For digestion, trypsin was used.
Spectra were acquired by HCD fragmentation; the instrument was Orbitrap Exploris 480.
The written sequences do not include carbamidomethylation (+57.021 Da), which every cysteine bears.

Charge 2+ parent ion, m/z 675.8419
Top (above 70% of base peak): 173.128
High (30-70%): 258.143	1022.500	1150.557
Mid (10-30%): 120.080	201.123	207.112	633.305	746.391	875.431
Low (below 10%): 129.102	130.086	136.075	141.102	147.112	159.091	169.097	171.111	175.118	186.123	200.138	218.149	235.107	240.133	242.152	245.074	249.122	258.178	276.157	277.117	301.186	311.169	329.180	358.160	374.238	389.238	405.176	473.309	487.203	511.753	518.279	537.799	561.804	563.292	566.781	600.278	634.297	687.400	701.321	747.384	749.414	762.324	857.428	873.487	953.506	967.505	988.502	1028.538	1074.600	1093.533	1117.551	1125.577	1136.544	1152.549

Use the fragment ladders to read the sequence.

Precursor: m/z 675.8419; charge: 2+; neutral mass: 1349.669 Da.

y series, C-terminal residue first, counted from water plus a proton (19.018):
y1 147.112: +128.094 = K
y2 276.157: +129.045 = E
y3 389.238: +113.081 = L/I
y4 518.279: +129.041 = E
y5 633.305: +115.026 = D
y6 746.391: +113.086 = L/I
y7 875.431: +129.040 = E
y8 1022.500: +147.069 = F
y9 1093.533: +71.033 = A
y10 1150.557: +57.024 = G
The last y ion falls 200.12 short of MH+, which corresponds to a gap, perhaps L/I + S, or T + V

Series: b; read from: N-terminus; start: a proton (1.007):
b2 201.123: +200.116 = a gap, perhaps L/I + S, or T + V
b3 258.143: +57.020 = G
b4 329.180: +71.037 = A

From these steps alone: [200.116]GAFELDELEK. Mass does not tell L from I, so L stands for either.

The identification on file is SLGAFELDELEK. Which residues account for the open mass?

The gap of 200.116 is SL, calculated 200.116.
Peptide mass: 1349.671 Da (calculated).

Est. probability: 99%
Assignments:
  147.112 y1 +K
  276.157 y2 +E
  389.238 y3 +L
  518.279 y4 +E
  633.305 y5 +D
  746.391 y6 +L
  875.431 y7 +E
  1022.500 y8 +F
  511.753 y8++
  1093.533 y9 +A
  1150.557 y10 +G
  201.123 b2 +SL
  258.143 b3 +G
  329.180 b4 +A
  129.102 y1-H2O
  130.086 y1-NH3
  857.428 y7-H2O
  566.781 y10-H2O++
  240.133 b3-H2O
  311.169 b4-H2O
  173.128 a2
  301.186 a4
  171.111 LG internal
  245.074 DE internal
  249.122 FE-CO internal
  277.117 FE internal
  358.160 ELD internal
  405.176 GAFE internal
  487.203 ELDE internal
  120.080 imm. F